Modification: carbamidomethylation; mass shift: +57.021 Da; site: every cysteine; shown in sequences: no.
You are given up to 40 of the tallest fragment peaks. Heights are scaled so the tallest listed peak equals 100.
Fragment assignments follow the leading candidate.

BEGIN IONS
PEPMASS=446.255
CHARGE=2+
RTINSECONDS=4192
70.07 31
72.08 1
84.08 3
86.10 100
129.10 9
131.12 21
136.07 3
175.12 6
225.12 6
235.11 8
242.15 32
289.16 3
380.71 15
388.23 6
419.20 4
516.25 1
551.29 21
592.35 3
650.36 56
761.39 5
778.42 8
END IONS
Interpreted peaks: 175.12 [y1 +R], 289.16 [y2 +N], 388.23 [y3 +V], 551.29 [y4 +Y], 650.36 [y5 +V], 778.42 [y6 +Q], 242.15 [b2 +IQ], 761.39 [y6-NH3], 225.12 [b2-NH3], 72.08 [imm. V], 86.10 [imm. L/I], 136.07 [imm. Y]
Possible identities:
* IQVYVNR | 0.99
Modifications: none | Intensity explained: 72% | Bond coverage: 6 of 6 | From protein: Lysine--tRNA ligase (lysS, Q88MS3) | Measured neutral mass: 890.495 Da | Order taken from the database: none

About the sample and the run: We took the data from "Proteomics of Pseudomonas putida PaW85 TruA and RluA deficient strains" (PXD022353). The sample derives from Pseudomonas putida KT2440. The sample: strain: PaW85 (KT2440 isogenic); material: whole cells; genotype: rluA deletion; medium: M9 glucose + casamino acids; time: mid-log phase. Proteins were cut into peptides with trypsin. Spectra were acquired on LTQ Orbitrap XL.